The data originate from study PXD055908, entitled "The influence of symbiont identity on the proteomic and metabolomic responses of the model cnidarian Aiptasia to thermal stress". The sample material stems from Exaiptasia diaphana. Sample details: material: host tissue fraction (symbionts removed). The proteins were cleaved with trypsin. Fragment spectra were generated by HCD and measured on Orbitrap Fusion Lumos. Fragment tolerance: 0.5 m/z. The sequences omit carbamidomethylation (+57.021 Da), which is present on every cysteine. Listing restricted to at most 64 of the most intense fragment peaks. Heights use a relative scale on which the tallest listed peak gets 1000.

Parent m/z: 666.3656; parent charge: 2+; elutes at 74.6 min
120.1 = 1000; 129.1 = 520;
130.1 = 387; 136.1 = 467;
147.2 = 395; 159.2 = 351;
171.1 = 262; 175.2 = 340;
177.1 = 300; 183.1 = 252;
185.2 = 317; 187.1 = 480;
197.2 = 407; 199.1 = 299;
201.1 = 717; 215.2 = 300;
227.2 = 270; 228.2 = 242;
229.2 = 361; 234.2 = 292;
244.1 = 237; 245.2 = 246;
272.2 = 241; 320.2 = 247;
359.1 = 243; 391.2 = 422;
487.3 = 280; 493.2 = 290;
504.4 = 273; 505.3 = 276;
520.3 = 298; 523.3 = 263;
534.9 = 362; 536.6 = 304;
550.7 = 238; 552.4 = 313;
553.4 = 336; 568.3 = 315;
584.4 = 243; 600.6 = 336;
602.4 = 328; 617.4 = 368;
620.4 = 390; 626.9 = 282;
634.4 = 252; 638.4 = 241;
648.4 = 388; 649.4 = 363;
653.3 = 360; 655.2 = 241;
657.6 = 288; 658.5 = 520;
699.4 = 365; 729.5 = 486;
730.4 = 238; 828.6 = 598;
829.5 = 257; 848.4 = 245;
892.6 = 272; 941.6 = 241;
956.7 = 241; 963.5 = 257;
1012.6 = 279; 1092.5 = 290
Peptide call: DIM(ox)QEVLNLLK, 99%
Calculated mass: 1330.7166 Da
Precursor mass error: +0.0 ppm
Bond coverage: 7 of 10
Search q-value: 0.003
From protein: Carboxypeptidase Q (A0A913YP86)
Observed mass: 1330.717 Da
Order not shown by the fragments: D1-I2, N8-L10
Labelled peaks:
y1	147.2
y4	487.3
y5	600.6
y6	699.4
y7	828.6
y8	956.7
y9^2	552.4
b2	229.2
b4	504.4
y1-H2O	129.1
b8-H2O	941.6
a2	201.1
p-H2O^2	657.6
y7+i	829.5